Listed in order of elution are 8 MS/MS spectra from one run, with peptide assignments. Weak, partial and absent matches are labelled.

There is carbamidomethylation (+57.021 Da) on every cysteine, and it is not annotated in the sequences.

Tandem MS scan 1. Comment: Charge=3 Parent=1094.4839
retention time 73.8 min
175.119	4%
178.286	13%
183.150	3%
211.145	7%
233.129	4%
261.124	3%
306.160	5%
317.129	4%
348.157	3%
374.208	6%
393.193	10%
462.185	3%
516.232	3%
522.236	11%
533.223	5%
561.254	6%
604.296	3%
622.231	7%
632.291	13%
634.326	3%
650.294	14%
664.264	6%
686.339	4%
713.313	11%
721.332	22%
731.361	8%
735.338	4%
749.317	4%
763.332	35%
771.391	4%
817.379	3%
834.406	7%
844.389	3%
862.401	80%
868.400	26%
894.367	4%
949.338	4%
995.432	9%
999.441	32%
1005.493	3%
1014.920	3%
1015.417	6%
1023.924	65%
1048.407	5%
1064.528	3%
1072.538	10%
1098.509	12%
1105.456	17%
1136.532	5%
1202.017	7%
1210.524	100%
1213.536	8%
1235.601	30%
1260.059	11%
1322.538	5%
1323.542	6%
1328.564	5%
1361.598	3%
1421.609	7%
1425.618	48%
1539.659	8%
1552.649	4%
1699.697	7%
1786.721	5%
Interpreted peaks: 175.119: y1 +R | 306.160: y2 +M | 393.193: y3 +S | 522.236: y4 +E | 650.294: y5 +Q | 721.332: y6 +A | 868.400: y7 +F | 999.441: y8 +M | 1098.509: y9 +V | 1213.536: y10 +D | 1328.564: y11 +D | 1425.618: y12 +P | 713.313: y12^2 | 1539.659: y13 +N | 1699.697: y14 +C | 1786.721: y15 +S | 1023.924: y17^2 +PY | 1105.456: y18^2 +Y | 1210.524: y20^2 +PL | 1260.059: y21^2 +V | 317.129: b3 +VGC | 561.254: b5 +ML | 632.291: b6 +A | 763.332: b7 +M | 862.401: b8 +V | 1072.538: b10 +PL | 1235.601: b11 +Y | 1014.920: y17-18^2 | 1015.417: y17-17^2 | 1202.017: y20-17^2 | 844.389: b8-18 | 604.296: a6 | 735.338: a7 | 834.406: a8 | 183.150: PL-28 internal | 211.145: PL internal | 233.129: YP-28 internal | 261.124: YP internal | 348.157: PYS internal | 374.208: PLY internal | 462.185: GCML internal | 622.231: PYSCN internal | 634.326: PLYPY internal
Candidate: VGCMLAMVPLYPYSCNPDDVMFAQESMR - 99%
Matched intensity: 87%; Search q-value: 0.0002

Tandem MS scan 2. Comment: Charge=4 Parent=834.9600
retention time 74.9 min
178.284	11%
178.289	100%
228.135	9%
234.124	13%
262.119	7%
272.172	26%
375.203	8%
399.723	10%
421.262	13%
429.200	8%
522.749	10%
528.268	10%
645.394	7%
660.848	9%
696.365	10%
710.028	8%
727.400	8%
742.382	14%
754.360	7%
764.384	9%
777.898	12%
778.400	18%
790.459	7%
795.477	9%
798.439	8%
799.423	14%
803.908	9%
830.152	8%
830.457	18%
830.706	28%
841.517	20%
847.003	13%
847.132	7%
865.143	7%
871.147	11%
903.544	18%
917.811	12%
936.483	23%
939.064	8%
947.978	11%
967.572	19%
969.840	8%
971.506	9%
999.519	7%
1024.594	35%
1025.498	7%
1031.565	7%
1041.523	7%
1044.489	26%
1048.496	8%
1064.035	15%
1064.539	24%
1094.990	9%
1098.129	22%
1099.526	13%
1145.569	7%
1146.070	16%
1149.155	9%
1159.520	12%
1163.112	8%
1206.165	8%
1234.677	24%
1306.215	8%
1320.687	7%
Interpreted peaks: 795.477: y7 | 790.459: y14^2 | 847.003: y15^2 +I | 903.544: y16^2 +L | 939.064: y17^2 +A | 967.572: y18^2 +G | 1024.594: y19^2 +N | 1098.129: y20^2 +F | 1206.165: y22^2 +DT | 1234.677: y23^2 +G | 847.132: y24^3 +A | 228.135: b2 +VQ | 727.400: b7 | 798.439: b8 +A | 1041.523: b11 +AGD | 830.457: precursor-18^4 | 830.706: precursor-17^4
Candidate: VQAVDTIAAGDTFNGALITALLEEKPLPEAIR - 90%
Matched intensity: 28%; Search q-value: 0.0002

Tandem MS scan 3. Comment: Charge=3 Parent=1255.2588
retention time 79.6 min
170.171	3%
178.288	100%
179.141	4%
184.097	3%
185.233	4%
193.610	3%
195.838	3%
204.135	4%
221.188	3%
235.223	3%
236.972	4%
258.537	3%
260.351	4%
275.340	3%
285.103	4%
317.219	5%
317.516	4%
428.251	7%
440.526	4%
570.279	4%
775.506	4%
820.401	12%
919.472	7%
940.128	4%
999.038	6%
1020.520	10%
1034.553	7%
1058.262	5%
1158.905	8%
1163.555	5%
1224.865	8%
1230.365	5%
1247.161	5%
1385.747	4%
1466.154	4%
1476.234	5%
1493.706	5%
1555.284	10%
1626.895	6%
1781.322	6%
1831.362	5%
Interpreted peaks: 204.135: y2 +GK | 317.219: y3 +I | 820.401: y8 | 919.472: y9 +V | 1020.520: y10 +T | 1493.706: y14 | 428.251: b4
Candidate: NTVLM(ox)PSYVNIGAYVDEGTMVDTWATVGSCAQIGK - 40%; NTVLMPSYVNIGAYVDEGTM(ox)VDTWATVGSCAQIGK - 20%

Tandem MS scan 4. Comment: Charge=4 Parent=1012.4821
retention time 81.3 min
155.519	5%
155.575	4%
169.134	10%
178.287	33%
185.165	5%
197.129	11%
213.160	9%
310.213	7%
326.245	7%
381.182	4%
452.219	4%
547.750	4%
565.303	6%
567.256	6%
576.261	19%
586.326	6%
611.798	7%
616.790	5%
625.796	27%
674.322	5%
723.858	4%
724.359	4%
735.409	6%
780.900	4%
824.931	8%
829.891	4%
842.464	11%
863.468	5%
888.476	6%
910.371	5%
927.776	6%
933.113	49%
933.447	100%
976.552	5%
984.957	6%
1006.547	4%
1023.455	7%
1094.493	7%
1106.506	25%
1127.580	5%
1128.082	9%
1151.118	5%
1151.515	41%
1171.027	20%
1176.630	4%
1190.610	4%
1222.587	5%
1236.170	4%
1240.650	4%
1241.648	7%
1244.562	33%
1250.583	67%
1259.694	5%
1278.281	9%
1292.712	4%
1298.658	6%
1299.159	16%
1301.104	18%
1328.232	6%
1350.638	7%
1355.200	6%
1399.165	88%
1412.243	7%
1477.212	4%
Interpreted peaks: 842.464: y7 | 1190.610: y10 +NSF | 829.891: y14^2 | 984.957: y16^2 +YF | 1106.506: y18^2 +WG | 1171.027: y19^2 +E | 1244.562: y20^2 +F | 1301.104: y21^2 +L | 1350.638: y22^2 +V | 1399.165: y23^2 +P | 933.113: y23^3 | 1477.212: y25^2 +GV | 910.371: b8 | 1023.455: b9 +I | 1094.493: b10 +A | 547.750: b10^2 | 1151.515: b11 +G | 576.261: b11^2 | 1250.583: b12 +V | 625.796: b12^2 | 674.322: b13^2 +P | 723.858: b14^2 +V | 567.256: b11-18^2 | 616.790: b12-18^2 | 1222.587: a12 | 169.134: VP-28 internal | 197.129: VP internal | 310.213: PVL internal | 586.326: PVLFE internal | 724.359: b14^2 M+1 | 933.447: y23^3 M+1
Candidate: DTPSGHWEIAGVPVLFEWGYFSDHENSFPQELLDK - 90%
Matched intensity: 73%; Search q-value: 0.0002
Probable second peptide in the scan: VLLLDNLSDYIKPGMSVEAIQGIIASM(ox)K [z=3] - 213.160: b2 | 326.245: b3 | 381.182: y3 | 452.219: y4 | 565.303: y5 | 735.409: y7 | 863.468: y8 | 976.552: y9 | 1176.630: y11 | 1259.694: b11

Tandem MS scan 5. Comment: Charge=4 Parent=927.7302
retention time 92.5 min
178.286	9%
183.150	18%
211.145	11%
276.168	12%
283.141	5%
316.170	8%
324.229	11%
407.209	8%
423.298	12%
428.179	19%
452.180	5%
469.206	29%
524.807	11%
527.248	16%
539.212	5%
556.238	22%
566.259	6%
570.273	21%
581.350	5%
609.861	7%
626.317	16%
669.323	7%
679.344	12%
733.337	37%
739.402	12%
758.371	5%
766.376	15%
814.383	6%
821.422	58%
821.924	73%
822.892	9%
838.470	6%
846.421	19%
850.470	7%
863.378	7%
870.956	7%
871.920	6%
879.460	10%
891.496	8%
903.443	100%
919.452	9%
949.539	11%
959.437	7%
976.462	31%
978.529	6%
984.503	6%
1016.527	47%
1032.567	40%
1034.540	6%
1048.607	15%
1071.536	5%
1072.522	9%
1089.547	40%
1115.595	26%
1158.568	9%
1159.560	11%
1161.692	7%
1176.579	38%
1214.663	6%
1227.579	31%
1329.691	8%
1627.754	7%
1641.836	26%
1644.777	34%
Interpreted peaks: 276.168: y2 +TR | 407.209: y3 +M | 570.273: y4 +Y | 733.337: y5 +Y | 846.421: y6 +L | 903.443: y7 +G | 1016.527: y8 +L | 1115.595: y9 +V | 1214.663: y10 +V | 1329.691: y11 +D | 1641.836: y14 +PSQ | 821.422: y14^2 | 870.956: y15^2 +V | 1032.567: y18^2 +PII | 316.170: b3 +ALM | 863.378: b8 | 976.462: b9 +I | 1089.547: b10 +L | 1176.579: b11 +S | 1644.777: b16 | 959.437: b9-17 | 1071.536: b10-18 | 1072.522: b10-17 | 1158.568: b11-18 | 1159.560: b11-17 | 1627.754: b16-17 | 183.150: PI-28 internal | 211.145: PI internal | 283.141: PAN internal | 324.229: PII internal | 423.298: PIIV internal | 428.179: PSQD internal | 469.206: PANGE internal | 527.248: PSQDV internal | 566.259: PANGEP internal | 626.317: PSQDVV internal | 821.924: y14^2 M+1
Candidate: ALMMSTNNILSPANGEPIIVPSQDVVLGLYYMTR - 99%
Matched intensity: 76%; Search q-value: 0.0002

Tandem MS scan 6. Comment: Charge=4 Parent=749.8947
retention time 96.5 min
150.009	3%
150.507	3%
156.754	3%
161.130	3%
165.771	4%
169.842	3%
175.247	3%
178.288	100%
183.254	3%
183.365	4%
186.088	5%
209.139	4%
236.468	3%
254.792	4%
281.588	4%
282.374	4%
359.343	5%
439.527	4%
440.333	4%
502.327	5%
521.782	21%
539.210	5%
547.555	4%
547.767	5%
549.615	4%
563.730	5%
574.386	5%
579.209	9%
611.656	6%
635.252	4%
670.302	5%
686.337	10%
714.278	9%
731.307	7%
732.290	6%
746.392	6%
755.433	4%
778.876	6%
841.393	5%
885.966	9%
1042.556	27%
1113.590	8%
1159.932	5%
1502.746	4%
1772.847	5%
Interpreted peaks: 1042.556: y10 | 521.782: y10^2 | 1113.590: y11 +A | 186.088: b2 +GQ
Candidate: GQPMLNTAIDAAEMILTLAPETNGQVAVK - 60%

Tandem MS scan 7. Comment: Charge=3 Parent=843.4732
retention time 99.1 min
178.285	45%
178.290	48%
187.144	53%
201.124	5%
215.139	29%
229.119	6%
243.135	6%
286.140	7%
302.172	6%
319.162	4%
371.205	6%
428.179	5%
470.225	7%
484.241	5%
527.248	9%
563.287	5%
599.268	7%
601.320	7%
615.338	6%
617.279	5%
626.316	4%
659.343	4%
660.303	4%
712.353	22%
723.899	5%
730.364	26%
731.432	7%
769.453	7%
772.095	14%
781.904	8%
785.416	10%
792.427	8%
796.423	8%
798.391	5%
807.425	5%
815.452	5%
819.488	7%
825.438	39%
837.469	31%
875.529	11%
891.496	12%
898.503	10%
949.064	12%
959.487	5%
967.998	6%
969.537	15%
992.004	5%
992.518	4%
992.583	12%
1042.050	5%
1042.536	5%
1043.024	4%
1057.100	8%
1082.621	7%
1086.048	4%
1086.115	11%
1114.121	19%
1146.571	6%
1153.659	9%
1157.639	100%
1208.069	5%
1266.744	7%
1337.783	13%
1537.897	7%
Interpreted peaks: 371.205: y3 +SHK | 785.416: y7 | 898.503: y8 +L | 969.537: y9 +A | 1082.621: y10 +L | 1153.659: y11 +A | 1266.744: y12 +L | 1337.783: y13 +A | 1537.897: y15 +SL | 769.453: y15^2 | 875.529: y17^2 +LV | 949.064: y18^2 +F | 992.583: y19^2 +S | 1057.100: y20^2 +E | 1114.121: y22^2 +GG | 1157.639: y23^2 +S | 772.095: y23^3 | 215.139: b2 +TL | 302.172: b3 +S | 527.248: b6-18 | 187.144: a2 | 837.469: precursor-18^3 | 201.124: LS internal | 229.119: DL internal
Candidate: TLSGGESFLVSLALALALSDLVSHK - 99%
Matched intensity: 51%; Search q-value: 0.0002

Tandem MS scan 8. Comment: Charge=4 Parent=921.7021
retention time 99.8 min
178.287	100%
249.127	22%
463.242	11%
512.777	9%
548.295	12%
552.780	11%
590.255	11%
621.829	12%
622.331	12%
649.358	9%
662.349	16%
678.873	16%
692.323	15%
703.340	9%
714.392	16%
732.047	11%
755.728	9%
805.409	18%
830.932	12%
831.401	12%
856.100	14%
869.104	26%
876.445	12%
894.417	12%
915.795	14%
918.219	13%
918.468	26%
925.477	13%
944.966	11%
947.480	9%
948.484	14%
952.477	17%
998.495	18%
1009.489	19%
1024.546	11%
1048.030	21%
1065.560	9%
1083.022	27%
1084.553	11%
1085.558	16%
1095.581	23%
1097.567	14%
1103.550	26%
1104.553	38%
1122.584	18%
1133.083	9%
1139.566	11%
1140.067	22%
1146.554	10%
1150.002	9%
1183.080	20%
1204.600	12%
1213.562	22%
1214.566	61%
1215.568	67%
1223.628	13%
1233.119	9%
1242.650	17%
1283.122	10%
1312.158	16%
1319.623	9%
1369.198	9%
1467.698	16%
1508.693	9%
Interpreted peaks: 249.127: y2 +MV | 1508.693: y14 | 925.477: b10 | 1024.546: b11 +V | 1095.581: b12 +A | 1242.650: b13 +F
Candidate: LGGAQEIANAVAFLASDEAAYITGETLHVNGGMYMV - 60%

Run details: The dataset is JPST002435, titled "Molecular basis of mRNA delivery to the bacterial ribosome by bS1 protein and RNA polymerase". Sample organism: Escherichia coli. Conditions of this sample: fraction: peptide SEC fraction 6. The proteins underwent trypsin digestion. MS/MS on Orbitrap Fusion Lumos, fragmentation by HCD.